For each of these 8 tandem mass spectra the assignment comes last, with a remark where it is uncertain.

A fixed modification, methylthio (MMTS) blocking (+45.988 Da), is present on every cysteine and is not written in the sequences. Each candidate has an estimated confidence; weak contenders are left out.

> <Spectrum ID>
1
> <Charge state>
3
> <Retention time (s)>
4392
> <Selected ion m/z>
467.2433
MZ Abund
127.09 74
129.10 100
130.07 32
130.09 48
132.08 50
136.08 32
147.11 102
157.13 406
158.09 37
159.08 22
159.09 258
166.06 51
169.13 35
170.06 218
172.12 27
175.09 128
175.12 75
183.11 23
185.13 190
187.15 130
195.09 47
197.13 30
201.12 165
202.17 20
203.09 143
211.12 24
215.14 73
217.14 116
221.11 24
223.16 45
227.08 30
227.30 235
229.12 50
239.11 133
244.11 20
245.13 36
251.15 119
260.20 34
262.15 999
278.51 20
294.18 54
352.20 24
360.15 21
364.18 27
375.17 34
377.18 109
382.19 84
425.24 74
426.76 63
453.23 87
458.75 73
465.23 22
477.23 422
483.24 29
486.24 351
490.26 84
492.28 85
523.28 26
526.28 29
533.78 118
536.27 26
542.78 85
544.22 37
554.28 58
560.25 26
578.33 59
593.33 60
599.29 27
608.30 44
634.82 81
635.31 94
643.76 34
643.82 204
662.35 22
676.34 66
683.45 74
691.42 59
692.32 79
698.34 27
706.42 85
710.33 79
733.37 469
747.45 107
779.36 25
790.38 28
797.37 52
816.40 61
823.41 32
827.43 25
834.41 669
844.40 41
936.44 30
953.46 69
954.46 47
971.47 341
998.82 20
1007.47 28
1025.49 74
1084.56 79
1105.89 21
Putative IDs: unknown

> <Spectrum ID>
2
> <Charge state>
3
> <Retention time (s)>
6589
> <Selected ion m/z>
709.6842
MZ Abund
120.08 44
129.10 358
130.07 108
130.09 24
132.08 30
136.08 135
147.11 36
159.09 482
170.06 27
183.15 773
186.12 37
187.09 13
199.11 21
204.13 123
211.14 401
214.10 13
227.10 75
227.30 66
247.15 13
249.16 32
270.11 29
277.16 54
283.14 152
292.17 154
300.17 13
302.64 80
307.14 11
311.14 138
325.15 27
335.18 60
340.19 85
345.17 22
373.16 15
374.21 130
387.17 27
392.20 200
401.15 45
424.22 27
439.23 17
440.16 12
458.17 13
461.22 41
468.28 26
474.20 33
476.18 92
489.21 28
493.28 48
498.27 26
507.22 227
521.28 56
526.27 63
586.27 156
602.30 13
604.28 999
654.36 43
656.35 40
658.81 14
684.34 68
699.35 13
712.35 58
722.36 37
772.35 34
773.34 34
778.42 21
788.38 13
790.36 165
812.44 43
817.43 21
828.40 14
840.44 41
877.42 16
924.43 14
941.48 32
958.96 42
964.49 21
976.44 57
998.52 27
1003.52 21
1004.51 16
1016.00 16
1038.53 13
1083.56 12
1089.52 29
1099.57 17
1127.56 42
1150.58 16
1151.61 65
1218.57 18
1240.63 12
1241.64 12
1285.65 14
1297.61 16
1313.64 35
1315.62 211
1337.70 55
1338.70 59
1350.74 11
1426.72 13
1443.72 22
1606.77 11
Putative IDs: no confident match

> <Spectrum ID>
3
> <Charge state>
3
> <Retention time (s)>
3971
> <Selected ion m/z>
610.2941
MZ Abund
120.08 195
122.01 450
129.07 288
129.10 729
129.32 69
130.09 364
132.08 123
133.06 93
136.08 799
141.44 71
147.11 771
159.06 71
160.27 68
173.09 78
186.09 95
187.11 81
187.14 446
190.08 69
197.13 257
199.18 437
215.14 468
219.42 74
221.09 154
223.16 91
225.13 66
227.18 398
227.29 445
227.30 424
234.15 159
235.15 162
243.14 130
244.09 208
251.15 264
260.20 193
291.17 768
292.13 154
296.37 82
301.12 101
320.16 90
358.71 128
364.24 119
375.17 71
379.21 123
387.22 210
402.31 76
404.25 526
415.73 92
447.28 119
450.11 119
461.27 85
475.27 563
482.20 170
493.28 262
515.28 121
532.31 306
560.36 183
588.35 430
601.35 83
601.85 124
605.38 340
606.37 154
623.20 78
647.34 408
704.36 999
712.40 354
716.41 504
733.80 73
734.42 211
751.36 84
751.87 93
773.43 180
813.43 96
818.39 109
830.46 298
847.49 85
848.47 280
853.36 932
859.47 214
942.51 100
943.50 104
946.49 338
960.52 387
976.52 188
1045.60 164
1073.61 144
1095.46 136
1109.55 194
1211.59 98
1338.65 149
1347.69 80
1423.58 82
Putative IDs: not identified

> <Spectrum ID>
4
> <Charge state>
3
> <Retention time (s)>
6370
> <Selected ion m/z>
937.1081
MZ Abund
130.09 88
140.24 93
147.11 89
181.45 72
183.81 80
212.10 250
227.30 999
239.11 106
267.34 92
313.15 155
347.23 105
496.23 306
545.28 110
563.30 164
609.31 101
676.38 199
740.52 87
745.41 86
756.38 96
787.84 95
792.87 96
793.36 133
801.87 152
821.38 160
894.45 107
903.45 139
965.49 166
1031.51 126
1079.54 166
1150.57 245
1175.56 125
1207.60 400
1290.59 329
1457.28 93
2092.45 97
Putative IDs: none found

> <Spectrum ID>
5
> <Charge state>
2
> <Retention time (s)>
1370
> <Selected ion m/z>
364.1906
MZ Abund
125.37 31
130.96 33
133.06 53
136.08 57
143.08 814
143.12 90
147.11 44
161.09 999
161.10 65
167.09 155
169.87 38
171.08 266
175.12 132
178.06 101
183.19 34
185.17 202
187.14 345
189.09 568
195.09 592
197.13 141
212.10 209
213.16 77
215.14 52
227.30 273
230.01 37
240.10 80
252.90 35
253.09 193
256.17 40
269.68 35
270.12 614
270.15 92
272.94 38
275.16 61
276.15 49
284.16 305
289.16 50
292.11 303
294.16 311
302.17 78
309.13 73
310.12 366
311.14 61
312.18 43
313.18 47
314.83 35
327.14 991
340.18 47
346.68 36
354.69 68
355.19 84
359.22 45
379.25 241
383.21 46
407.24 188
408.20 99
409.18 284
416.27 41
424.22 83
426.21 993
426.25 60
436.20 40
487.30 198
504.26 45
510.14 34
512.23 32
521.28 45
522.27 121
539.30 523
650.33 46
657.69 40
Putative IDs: unidentified

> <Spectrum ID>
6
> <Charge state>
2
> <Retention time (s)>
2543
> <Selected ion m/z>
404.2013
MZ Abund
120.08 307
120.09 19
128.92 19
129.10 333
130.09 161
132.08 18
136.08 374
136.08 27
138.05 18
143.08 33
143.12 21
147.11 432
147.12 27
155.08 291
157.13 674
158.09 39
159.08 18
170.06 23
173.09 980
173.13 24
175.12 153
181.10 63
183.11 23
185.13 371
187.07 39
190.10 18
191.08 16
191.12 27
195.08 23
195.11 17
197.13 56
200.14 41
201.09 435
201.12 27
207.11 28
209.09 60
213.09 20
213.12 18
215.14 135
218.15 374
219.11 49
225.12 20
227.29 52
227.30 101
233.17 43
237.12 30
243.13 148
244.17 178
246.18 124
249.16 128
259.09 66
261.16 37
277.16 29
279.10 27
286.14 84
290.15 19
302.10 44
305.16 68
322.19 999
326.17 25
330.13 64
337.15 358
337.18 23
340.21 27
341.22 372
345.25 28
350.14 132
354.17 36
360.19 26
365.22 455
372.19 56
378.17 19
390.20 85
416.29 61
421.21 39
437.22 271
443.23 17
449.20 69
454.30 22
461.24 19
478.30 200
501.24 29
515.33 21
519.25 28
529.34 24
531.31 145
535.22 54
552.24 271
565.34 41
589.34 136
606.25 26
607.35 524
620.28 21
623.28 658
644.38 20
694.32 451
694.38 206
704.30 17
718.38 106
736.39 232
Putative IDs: no reliable match

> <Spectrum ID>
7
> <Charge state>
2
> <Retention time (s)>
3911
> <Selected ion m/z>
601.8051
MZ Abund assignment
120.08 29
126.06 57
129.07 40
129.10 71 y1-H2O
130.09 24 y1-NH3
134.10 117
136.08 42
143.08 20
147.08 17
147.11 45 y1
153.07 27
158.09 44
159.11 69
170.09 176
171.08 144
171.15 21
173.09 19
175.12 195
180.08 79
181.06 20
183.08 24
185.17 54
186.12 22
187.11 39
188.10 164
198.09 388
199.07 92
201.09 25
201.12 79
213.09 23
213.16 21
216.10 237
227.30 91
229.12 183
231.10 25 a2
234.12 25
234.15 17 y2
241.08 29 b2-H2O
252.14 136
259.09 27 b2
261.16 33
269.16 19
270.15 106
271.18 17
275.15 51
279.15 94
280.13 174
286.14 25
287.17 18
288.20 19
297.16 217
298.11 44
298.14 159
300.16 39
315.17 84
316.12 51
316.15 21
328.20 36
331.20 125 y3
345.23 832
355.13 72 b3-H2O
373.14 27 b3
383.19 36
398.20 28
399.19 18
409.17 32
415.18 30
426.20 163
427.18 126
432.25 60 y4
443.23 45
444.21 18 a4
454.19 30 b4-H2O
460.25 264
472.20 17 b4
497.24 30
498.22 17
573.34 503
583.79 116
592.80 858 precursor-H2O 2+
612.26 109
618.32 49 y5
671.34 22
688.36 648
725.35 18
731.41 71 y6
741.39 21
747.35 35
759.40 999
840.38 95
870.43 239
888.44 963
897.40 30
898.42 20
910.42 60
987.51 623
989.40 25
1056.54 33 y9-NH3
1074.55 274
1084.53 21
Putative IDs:
1) EENVLWTPSK | very likely, 90%
Monoisotopic mass: 1201.5979 Da

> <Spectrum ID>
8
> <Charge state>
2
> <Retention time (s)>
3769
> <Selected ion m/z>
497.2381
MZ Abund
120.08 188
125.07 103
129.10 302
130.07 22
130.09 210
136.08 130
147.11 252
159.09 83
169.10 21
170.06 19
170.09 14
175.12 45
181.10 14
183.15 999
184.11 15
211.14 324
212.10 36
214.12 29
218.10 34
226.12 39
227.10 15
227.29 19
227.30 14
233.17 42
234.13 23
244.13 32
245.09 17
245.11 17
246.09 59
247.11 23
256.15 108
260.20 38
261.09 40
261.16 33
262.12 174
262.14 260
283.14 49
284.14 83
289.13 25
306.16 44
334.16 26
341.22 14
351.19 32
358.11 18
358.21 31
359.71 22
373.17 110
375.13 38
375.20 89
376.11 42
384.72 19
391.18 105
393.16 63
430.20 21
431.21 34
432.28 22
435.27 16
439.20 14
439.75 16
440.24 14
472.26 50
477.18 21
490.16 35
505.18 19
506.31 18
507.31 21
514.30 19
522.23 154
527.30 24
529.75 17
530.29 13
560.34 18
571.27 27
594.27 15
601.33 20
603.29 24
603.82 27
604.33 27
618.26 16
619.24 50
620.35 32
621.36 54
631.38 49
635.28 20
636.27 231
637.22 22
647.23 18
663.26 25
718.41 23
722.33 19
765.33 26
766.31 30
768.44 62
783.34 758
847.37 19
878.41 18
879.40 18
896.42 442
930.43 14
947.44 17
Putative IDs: no confident match

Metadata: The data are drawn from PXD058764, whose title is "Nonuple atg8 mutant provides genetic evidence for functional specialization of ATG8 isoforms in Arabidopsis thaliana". The sample comes from Arabidopsis thaliana. The study tests whether the nine ATG8 isoforms of Arabidopsis thaliana have specialised functions, using a nonuple atg8 mutant complemented with single isoforms. Proximity labelling proteomics (TurboID fused to ATG8A or ATG8H, with TurboID alone as control) in seedlings under nitrogen starvation or control medium identifies isoform-specific interactors. Experimental condition: strain: Col-0; material: seedlings, 7-day-old; extract: streptavidin pull-down of biotinylated proteins, on-bead trypsin digest. Protease: trypsin. Setup: Orbitrap Exploris 480, HCD.